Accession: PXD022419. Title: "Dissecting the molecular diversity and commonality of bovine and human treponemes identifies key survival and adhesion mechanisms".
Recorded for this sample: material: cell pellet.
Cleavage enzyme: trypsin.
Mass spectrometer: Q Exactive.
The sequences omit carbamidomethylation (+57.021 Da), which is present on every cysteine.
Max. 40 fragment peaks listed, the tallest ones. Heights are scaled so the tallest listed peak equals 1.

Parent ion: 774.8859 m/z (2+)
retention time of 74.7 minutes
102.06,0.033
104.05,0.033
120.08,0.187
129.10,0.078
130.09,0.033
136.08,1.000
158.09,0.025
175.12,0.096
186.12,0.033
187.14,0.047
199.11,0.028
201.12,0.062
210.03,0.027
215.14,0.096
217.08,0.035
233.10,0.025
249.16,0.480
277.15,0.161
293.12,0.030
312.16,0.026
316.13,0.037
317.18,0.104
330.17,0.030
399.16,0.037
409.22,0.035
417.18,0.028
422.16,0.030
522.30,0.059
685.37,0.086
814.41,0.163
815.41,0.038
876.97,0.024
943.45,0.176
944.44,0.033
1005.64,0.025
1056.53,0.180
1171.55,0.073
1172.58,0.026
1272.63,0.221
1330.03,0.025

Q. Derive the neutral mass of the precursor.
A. With 1.00728 as the proton mass, (m/z − 1.00728) × 2 = 1547.757 Da.

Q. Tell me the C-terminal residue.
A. Arginine (R).

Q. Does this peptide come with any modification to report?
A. No, none.

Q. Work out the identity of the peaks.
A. 175.12 [y(1)] | 409.22 [y(3)] | 522.30 [y(4)] | 685.37 [y(5)] | 814.41 [y(6)] | 943.45 [y(7)] | 1056.53 [y(8)] | 1171.55 [y(9)] | 1272.63 [y(10)] | 277.15 [b(2)] | 158.09 [y(1)-NH3] | 249.16 [a(2)] | 187.14 [int(LT-CO)] | 215.14 [int(LT)] | 217.08 [int(TD)] | 293.12 [int(EY)] | 312.16 [int(LTD-H2O)] | 330.17 [int(LTD)] | 422.16 [int(EEY)] | 102.06 [Imm-E] | 120.08 [Imm-F] | 136.08 [Imm-Y]

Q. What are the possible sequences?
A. YLTDIEEYLFSR (prob. 0.99)

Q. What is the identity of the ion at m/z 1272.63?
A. The ion y(10) gives the peak at m/z 1272.63; it corresponds to the last 10 residues (TDIEEYLFSR), charge 1+.

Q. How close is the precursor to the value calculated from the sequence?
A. The expected m/z is 774.8827, making the error +4.2 ppm.

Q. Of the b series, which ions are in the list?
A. b2.

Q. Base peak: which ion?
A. The peak at m/z 136.08 comes from Imm-Y, that is, the immonium ion of tyrosine.